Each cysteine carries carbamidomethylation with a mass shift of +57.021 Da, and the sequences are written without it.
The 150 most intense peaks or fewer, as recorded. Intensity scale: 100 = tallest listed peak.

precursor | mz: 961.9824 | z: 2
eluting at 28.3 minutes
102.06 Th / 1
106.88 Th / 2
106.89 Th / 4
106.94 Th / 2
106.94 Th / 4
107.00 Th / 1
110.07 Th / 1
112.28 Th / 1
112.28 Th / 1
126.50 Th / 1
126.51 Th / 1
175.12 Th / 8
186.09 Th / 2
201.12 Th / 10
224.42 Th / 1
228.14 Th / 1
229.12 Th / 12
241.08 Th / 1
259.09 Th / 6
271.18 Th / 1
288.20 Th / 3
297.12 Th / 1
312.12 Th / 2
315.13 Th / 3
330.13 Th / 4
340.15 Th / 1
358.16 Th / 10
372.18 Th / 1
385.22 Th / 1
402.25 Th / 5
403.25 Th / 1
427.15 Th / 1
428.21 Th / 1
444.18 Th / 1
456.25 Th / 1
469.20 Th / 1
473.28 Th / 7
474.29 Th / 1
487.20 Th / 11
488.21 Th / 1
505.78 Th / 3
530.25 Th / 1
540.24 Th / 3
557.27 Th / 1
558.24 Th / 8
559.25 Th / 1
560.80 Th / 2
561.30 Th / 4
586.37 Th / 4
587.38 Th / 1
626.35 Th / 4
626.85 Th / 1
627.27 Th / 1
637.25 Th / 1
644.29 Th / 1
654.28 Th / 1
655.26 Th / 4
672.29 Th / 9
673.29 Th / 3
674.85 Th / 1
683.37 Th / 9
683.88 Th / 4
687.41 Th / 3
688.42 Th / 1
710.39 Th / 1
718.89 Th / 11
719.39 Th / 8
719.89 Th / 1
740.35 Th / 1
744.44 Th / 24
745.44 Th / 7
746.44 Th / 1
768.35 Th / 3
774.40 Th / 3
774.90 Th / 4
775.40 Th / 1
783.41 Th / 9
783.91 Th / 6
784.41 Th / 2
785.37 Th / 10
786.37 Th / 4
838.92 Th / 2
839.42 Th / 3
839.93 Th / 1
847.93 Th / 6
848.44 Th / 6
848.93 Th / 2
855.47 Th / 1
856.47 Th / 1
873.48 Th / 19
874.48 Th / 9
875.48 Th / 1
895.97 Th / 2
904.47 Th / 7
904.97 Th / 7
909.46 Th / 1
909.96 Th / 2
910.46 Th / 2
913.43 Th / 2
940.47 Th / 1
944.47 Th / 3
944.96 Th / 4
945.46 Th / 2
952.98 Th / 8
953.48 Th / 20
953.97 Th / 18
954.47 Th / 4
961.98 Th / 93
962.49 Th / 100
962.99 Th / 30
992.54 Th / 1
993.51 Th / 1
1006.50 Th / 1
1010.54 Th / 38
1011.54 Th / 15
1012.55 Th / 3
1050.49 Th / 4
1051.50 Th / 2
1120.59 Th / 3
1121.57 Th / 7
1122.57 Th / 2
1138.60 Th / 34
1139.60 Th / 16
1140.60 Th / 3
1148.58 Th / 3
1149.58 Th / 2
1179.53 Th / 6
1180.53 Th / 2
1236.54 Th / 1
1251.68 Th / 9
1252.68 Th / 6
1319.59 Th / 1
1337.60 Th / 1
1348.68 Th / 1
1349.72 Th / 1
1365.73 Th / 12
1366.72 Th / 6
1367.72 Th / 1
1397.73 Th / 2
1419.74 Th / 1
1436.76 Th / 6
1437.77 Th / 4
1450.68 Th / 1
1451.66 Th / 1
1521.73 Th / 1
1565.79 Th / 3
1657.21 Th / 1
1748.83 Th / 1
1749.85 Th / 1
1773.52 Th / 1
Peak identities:
175.12 y(1)+
288.20 y(2)+
402.25 y(3)+
473.28 y(4)+
586.37 y(5)+
687.41 y(6)+
744.44 y(7)+
873.48 y(8)+
1010.54 y(9)+
505.78 y(9)++
1138.60 y(10)+
1251.68 y(11)+
626.35 y(11)++
1365.73 y(12)+
683.37 y(12)++
1436.76 y(13)+
718.89 y(13)++
1565.79 y(14)+
783.41 y(14)++
847.93 y(15)++
904.47 y(16)++
229.12 b(2)+
358.16 b(3)+
487.20 b(4)+
558.24 b(5)+
672.29 b(6)+
785.37 b(7)+
913.43 b(8)+
1050.49 b(9)+
1179.53 b(10)+
1236.54 b(11)+
1337.60 b(12)+
1450.68 b(13)+
1521.73 b(14)+
1748.83 b(16)+
271.18 y(2)-NH3+
385.22 y(3)-NH3+
456.25 y(4)-NH3+
855.47 y(8)-H2O+
992.54 y(9)-H2O+
993.51 y(9)-NH3+
1120.59 y(10)-H2O+
1121.57 y(10)-NH3+
560.80 y(10)-H2O++
561.30 y(10)-NH3++
1348.68 y(12)-NH3+
674.85 y(12)-NH3++
1419.74 y(13)-NH3+
774.40 y(14)-H2O++
774.90 y(14)-NH3++
838.92 y(15)-H2O++
839.42 y(15)-NH3++
895.97 y(16)-NH3++
340.15 b(3)-H2O+
469.20 b(4)-H2O+
540.24 b(5)-H2O+
654.28 b(6)-H2O+
655.26 b(6)-NH3+
768.35 b(7)-NH3+
1319.59 b(12)-H2O+
201.12 a(2)+
644.29 a(6)+
952.98 parent-H2O++
953.48 parent-NH3++
961.98 parent++
186.09 internal-AN
228.14 internal-NI
241.08 internal-EE-H2O
259.09 internal-EE
297.12 internal-EAN-H2O
312.12 internal-EEA-H2O
315.13 internal-EAN
330.13 internal-EEA
372.18 internal-LEE
428.21 internal-EANI
444.18 internal-EEAN
102.06 immonium E
110.07 immonium H
403.25 y(3)+ 13C
474.29 y(4)+ 13C
488.21 b(4)+ 13C
559.25 b(5)+ 13C
587.38 y(5)+ 13C
626.85 y(11)++ 13C
673.29 b(6)+ 13C
683.88 y(12)++ 13C
688.42 y(6)+ 13C
719.39 y(13)++ 13C
719.89 y(13)++ 13C2
745.44 y(7)+ 13C
775.40 y(14)-NH3++ 13C
783.91 y(14)++ 13C
784.41 y(14)++ 13C2
786.37 b(7)+ 13C
839.93 y(15)-NH3++ 13C
848.44 y(15)++ 13C
856.47 y(8)-H2O+ 13C
874.48 y(8)+ 13C
875.48 y(8)+ 13C2
904.97 y(16)++ 13C
953.97 parent-NH3++ 13C
954.47 parent-NH3++ 13C2
962.49 parent++ 13C
962.99 parent++ 13C2
1011.54 y(9)+ 13C
1012.55 y(9)+ 13C2
1122.57 y(10)-NH3+ 13C
1139.60 y(10)+ 13C
1140.60 y(10)+ 13C2
1180.53 b(10)+ 13C
1252.68 y(11)+ 13C
1437.77 y(13)+ 13C
1749.85 b(16)+ 13C
Top candidate: DLEEANIQHEGTLANLR
Assignment confidence: 99%
Modified residues: none
Calculated mass: 1921.9494 Da
Precursor error: +0.5 ppm
Share of listed intensity explained: 92%
Bond coverage: 16 of 16
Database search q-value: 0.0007
Protein match: Myosin heavy chain, muscle (ANN_16030, A0ABQ8SHU0)
Position in protein: 1750-1766
Organism: Periplaneta americana
Observed mass: 1921.950 Da

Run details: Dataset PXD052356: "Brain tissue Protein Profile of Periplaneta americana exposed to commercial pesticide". The biological source of the sample is Periplaneta americana. Proteome of brain tissue from American cockroaches killed by exposure to a commercial pesticide (Laxman Rekha) was profiled to identify proteins expressed under pesticide stress. A single pooled brain lysate from treated insects was analysed. Recorded for this sample: material: brain tissue; treatment: commercial pesticide (Laxman Rekha). Proteins were cut into peptides with trypsin. Instrument: Q Exactive (fragmentation by HCD).